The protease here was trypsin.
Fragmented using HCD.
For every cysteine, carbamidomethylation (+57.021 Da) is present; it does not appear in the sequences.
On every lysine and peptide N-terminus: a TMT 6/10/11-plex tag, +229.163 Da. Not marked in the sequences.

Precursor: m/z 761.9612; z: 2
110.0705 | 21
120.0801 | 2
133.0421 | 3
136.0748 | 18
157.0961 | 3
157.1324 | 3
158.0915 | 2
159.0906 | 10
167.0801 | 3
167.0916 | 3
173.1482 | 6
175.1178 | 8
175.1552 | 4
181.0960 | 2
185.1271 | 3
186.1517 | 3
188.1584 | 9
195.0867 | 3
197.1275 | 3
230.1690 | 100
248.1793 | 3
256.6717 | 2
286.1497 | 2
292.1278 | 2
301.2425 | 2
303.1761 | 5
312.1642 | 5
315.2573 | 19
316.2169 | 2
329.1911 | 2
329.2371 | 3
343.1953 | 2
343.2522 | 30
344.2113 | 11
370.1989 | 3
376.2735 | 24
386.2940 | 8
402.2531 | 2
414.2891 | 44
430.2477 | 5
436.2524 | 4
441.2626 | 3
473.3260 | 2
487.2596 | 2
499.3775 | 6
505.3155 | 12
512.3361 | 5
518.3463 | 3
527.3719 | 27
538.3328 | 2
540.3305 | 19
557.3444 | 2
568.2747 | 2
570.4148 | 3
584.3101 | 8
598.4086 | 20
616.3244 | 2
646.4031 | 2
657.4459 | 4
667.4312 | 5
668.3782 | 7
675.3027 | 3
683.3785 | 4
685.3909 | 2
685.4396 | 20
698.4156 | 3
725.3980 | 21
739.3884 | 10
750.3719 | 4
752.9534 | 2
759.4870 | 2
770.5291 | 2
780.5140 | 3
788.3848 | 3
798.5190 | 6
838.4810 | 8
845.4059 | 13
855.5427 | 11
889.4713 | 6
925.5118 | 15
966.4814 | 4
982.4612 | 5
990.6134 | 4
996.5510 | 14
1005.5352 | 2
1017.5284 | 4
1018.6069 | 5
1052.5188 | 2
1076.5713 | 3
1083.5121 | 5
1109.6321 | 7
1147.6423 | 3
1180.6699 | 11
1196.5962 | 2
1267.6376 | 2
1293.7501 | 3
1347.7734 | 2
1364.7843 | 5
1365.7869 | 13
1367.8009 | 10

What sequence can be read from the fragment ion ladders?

For precursor m/z 761.9612 and charge 2+: neutral mass 1521.908 Da.

y ions, from the C-terminus, starting at water plus a proton (19.018):
y1 376.2735: +357.2557 = K(+229.16)
y2 505.3155: +129.0420 = E
y3 668.3782: +163.0627 = Y
y4 725.3980: +57.0198 = G
y5 838.4810: +113.0830 = L/I
y6 925.5118: +87.0308 = S
y7 996.5510: +71.0392 = A
y8 1109.6321: +113.0811 = L/I
y9 1180.6699: +71.0378 = A
Whole peptide (MH+) minus the last y ion: 342.25 = L/I with the terminal +229.16

For the b series, read from the N-terminus and start from a proton (1.007):
b1 343.2522: +342.2449 = L/I with the terminal +229.16
b2 414.2891: +71.0369 = A
b3 527.3719: +113.0828 = L/I
b4 598.4086: +71.0367 = A
b5 685.4396: +87.0310 = S
b6 798.5190: +113.0794 = L/I
b7 855.5427: +57.0237 = G
b8 1018.6069: +163.0642 = Y
b9 1147.6423: +129.0354 = E
Remainder from the last b ion to MH+ minus water: 357.26 = K(+229.16)

LALASLGYEK matches; calculated mass 1521.917 Da. The masses do not tell L from I, so that choice is not read from the ladders.

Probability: 99%
Fragment assignments:
* 230.1690 = cleaved tag
* 414.2891 = b2
* 343.2522 = b1
* 527.3719 = b3
* 376.2735 = y1
* 725.3980 = y4
* 598.4086 = b4
* 685.4396 = b5
* 315.2573 = a1
* 136.0748 = immonium Y
* 925.5118 = y6
* 996.5510 = y7
* 505.3155 = y2
* 855.5427 = b7
* 1180.6699 = y9
* 838.4810 = y5
* 386.2940 = a2
* 1109.6321 = y8
* 668.3782 = y3
* 798.5190 = b6
* 499.3775 = a3
* 667.4312 = b5-H2O
* 1018.6069 = b8
* 990.6134 = a8
* 657.4459 = a5
* 780.5140 = b6-H2O
* 157.1324 = AL-CO internal
* 1147.6423 = b9
* 570.4148 = a4
* 185.1271 = AL internal
* 752.9534 = prec-H2O++
* 770.5291 = a6
* 343.1953 = ALAS internal